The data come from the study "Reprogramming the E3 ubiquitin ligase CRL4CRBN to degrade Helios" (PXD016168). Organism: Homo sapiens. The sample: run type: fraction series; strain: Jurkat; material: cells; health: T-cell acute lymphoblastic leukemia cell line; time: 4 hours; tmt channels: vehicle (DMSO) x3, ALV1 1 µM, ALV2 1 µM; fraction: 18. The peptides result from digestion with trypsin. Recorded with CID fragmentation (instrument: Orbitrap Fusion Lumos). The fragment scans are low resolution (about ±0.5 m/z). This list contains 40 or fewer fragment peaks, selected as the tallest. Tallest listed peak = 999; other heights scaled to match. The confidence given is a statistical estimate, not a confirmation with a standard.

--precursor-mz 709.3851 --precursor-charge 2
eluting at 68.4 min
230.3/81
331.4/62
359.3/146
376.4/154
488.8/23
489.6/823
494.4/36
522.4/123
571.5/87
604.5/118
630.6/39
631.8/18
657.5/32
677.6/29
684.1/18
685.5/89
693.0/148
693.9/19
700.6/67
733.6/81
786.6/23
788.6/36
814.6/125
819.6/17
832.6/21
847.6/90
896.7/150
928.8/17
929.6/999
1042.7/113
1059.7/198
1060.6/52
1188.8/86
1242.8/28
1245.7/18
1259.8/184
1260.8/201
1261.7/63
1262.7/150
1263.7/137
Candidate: (tmt)-EYYEDIK(tmt) (secure)
Modified residues: a TMT 6/10/11-plex tag on the N-terminus and a TMT 6/10/11-plex tag on K7; Formula: C60[13C]8H102N10[15N]2O20; Intensity explained: 69%; Bond coverage: 6 of 6; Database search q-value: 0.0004; Taxon: Homo sapiens; Observed mass: 1416.756 Da; Order not shown by the fragments: none
Marked peaks:
331.4 a1
359.3 b1
376.4 y1
489.6 y2
494.4 a2
522.4 b2
604.5 y3
657.5 a3
685.5 b3
700.6 precursor-H2O(2+)
733.6 y4
786.6 a4
814.6 b4
896.7 y5
929.6 b5
1042.7 b6 or y6-NH3
1059.7 y6
1060.6 y6 isotope